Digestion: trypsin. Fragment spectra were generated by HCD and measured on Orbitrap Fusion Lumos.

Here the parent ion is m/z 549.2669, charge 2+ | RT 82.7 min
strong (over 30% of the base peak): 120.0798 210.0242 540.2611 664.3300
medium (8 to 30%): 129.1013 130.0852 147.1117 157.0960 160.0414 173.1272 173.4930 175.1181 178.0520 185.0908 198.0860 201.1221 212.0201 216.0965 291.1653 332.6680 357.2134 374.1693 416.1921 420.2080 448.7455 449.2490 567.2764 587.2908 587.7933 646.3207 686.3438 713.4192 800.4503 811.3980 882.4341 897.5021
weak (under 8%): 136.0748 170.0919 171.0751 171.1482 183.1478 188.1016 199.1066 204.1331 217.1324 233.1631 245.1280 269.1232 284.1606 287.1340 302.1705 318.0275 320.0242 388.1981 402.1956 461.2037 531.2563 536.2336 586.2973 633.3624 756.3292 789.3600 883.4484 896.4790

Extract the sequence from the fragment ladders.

Precursor: m/z 549.2669; charge: 2+; neutral mass: 1096.519 Da.

Here is the y series, read from the C-terminus and starting from water plus a proton (19.018):
y1 147.1117: +128.0939 = K
y2 204.1331: +57.0214 = G
y3 291.1653: +87.0322 = S
y4 420.2080: +129.0427 = E
y5 567.2764: +147.0684 = F
y6 664.3300: +97.0536 = P
y7 811.3980: +147.0680 = F
y8 882.4341: +71.0361 = A
Final y -> MH+: 215.09 = possibly N + T, or Q + S (order not shown)

Starting from a proton (1.007), the b series reads from the N-terminus:
b2 216.0965: +215.0892 = possibly N + T, or Q + S (order not shown)
b3 287.1340: +71.0375 = A
b5 531.2563: +244.1223 = possibly F + P, or L/I + M (order not shown)

Result: [215.0892]AFPFESGK, incomplete where a mass is shown.

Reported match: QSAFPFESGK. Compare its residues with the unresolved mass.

215.0892 = QS (calculated 215.091)
Whole peptide: calculated 1096.519 Da, measured 1096.519.

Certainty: 99%
Identified fragments:
120.0798 → imm. F
129.1013 → y1-H2O
130.0852 → y1-NH3
147.1117 → y1
188.1016 → a2
198.0860 → b2-H2O
204.1331 → y2
216.0965 → b2
217.1324 → internal FP-CO
245.1280 → internal FP
269.1232 → b3-H2O
287.1340 → b3
291.1653 → y3
332.6680 → y6++
374.1693 → internal PFE
402.1956 → y4-H2O
416.1921 → b4-H2O
420.2080 → y4
461.2037 → internal PFES
531.2563 → b5
540.2611 → precursor-H2O++
567.2764 → y5
646.3207 → y6-H2O
664.3300 → y6
789.3600 → b7-H2O
811.3980 → y7
882.4341 → y8